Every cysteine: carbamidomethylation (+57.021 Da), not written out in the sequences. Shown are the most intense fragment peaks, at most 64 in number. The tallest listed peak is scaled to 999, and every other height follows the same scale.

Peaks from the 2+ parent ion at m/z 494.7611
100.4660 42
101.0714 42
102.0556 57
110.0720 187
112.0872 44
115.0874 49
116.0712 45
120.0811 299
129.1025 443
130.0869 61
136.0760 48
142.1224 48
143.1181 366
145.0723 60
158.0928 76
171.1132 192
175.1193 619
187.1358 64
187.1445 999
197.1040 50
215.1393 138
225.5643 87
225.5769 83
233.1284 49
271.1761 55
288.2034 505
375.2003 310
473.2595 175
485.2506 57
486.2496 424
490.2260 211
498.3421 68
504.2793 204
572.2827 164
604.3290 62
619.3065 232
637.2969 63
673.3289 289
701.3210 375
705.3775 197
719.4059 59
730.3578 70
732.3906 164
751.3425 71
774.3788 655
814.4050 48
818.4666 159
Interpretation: [Carbamyl]-GRLDSELR
Est. probability: 80%
Other candidates: anything else - 20%
Neutral mass: 987.508 Da
Assignments:
y(1)	175.1193
y(2)	288.2034
precursor-17(2+)	486.2496
b(6)	701.3210
a(6)	673.3289
y(5)	619.3065
y(4)	504.2793
b(5)	572.2827
y(6)	732.3906
y(1)-17	158.0928
imm E	102.0556
b(4)	485.2506
y(2)-17	271.1761
b(7)	814.4050
imm R-17	112.0872

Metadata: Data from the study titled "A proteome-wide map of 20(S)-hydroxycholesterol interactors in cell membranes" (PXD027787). The sample was obtained from Mus musculus. Recorded for this sample: strain: NIH3T3; material: cell lysate; extract: biotinylated 20(S)-hydroxycholesterol probe pulldown. Peptides were produced with trypsin as the protease. Precursors were fragmented using HCD.